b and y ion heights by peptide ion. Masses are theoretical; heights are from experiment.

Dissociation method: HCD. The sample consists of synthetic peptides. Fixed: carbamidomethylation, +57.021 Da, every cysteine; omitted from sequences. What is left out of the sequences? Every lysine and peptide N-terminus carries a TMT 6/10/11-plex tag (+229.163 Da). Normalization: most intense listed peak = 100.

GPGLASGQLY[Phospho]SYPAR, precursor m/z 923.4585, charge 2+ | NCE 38
175.119	83	y_1
246.156	7	y_2
287.192	100	b_1
343.209	84	y_3
384.244	7	b_2
441.266	39	b_3
506.272	26	y_4
554.350	73	b_4
593.304	20	y_5
625.387	54	b_5
712.419	24	b_6
769.441	15	b_7
836.334	12	y_6
897.499	57	b_8
949.418	15	y_7
1010.583	26	b_9
1134.498	27	y_9
1221.530	28	y_10
1253.613	13	b_10
1292.567	29	y_11
1340.645	13	b_11
1503.708	7	b_12
1559.725	24	y_14

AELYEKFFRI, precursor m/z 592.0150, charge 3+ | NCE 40
132.102	4	y_1
288.203	7	y_2
301.207	26	b_1
430.250	59	b_2
435.271	4	y_3
470.303	15	y_5 2+
543.334	58	b_3
582.340	7	y_4
596.853	100	b_6 2+
616.355	22	y_7 2+
670.387	48	b_7 2+
672.898	10	y_8 2+
706.397	27	b_4
737.419	10	y_9 2+
743.921	32	b_8 2+
835.440	17	b_5
1231.704	4	y_7

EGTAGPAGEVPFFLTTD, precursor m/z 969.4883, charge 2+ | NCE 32
235.092	10	y_2
336.140	7	y_3
359.213	2	b_1
449.224	3	y_4
517.282	6	b_3
588.319	21	b_4
596.293	2	y_5
645.341	15	b_5
813.430	15	b_7
840.414	12	y_7
870.452	7	b_8
999.494	63	b_9
1098.563	100	b_10
1342.684	8	b_12
1489.752	4	b_13
1602.837	2	b_14

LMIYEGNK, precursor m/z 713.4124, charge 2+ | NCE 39
343.254	100	b_1
376.276	30	y_1
474.295	90	b_2
490.319	9	y_2
547.340	52	y_3
587.379	41	b_3
676.383	28	y_4
750.442	13	b_4
839.446	31	y_5
879.485	12	b_5
936.506	4	b_6
952.530	11	y_6
1083.571	10	y_7

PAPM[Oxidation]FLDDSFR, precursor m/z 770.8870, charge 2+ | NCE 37
175.119	37	y_1
322.187	8	y_2
327.223	4	b_1
398.260	82	b_2
409.219	100	y_3
495.313	1	b_3
524.246	59	y_4
639.273	4	y_5
642.348	5	b_4
752.357	3	y_6
789.417	4	b_5
899.426	5	y_7
1017.528	1	b_7
1132.555	2	b_8
1143.514	2	y_9
1219.587	2	b_9